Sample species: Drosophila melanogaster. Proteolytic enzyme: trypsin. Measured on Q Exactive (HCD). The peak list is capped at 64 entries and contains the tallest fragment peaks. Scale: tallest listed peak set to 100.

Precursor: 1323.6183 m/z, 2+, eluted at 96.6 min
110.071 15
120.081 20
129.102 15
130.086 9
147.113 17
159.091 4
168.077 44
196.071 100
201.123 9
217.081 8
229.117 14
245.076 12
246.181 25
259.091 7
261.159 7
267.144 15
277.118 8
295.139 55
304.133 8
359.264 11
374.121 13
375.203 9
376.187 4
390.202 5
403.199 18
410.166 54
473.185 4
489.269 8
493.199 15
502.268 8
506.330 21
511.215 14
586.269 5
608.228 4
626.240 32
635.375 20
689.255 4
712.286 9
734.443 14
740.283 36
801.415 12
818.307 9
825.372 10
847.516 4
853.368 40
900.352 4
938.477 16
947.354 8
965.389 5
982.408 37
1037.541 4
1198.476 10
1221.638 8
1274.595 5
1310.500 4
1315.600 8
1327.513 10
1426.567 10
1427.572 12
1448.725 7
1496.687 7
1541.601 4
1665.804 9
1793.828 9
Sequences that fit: not identified
Precursor neutral mass: 2645.222 Da